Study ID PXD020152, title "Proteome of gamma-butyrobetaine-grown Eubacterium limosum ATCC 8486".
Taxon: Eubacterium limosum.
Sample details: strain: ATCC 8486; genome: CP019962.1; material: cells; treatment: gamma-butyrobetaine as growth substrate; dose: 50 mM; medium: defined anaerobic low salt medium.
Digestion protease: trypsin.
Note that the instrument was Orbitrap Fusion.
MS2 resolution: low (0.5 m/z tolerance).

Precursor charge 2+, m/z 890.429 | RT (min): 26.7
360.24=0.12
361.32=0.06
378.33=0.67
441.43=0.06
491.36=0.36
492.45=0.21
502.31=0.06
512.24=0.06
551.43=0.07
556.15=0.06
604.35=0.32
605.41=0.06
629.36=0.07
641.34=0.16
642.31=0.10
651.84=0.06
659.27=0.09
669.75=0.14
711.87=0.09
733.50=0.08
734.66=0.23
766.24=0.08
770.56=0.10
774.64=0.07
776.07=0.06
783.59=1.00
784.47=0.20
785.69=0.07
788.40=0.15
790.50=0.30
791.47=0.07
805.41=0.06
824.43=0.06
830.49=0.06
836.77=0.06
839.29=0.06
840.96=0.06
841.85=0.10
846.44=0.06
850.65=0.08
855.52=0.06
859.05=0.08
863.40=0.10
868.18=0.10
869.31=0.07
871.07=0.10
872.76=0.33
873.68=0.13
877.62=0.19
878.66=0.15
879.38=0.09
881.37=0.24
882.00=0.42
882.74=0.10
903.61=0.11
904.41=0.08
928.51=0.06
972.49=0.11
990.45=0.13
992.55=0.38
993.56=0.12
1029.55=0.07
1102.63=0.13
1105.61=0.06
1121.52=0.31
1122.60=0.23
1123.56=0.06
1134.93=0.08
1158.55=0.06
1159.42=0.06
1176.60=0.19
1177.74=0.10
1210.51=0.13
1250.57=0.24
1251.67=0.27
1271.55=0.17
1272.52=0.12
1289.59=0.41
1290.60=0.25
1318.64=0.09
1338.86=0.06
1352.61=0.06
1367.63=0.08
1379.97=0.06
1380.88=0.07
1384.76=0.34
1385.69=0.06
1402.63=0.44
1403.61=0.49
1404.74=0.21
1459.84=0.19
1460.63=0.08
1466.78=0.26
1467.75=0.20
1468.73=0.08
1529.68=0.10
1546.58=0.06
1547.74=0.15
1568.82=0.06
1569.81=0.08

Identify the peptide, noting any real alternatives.
TIVSEEEDSGEIIGSSK (almost certain)

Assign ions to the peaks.
783.59 y15 2+ | 378.33 y4 | 1403.61 b13 iso1 | 1402.63 b13 | 1289.59 b12 | 992.55 y10 | 491.36 y5 | 1384.76 b13-H2O | 604.35 y6 | 1121.52 y11 | 790.50 y8 | 1466.78 y14 | 1290.60 b12 iso1 | 1250.57 y12 | 881.37 prec-H2O 2+ | 1122.60 y11 iso1 | 1467.75 y14 iso1 | 877.62 y9 | 1176.60 b11 | 1459.84 b14 | 1271.55 b12-H2O | 641.34 b6-H2O | 788.40 b7 | 1547.74 y15-H2O | 990.45 b9 | 360.24 y4-H2O | 1272.52 b12-H2O iso1 | 993.56 y10 iso1 | 903.61 b8 | 972.49 b9-H2O | 770.56 b7-H2O | 1177.74 b11 iso1 | 659.27 b6 | 733.50 y7 | 904.41 b8 iso1 | 1029.55 b10-H2O | 791.47 y8 iso1 | 502.31 a5 | 1546.58 b15 | 1158.55 b11-H2O | 512.24 b5-H2O | 1385.69 b13-H2O iso1 | 605.41 y6 iso1

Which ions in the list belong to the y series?
y4, y5, y6, y7, y8, y9, y10, y11, y12, y14 and y15.

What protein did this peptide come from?
Sigma 54-interacting transcriptional regulator (PTZ04_12595, A0ABT5UQ64), residues 140 to 156; number of other genes with the same peptide: 2.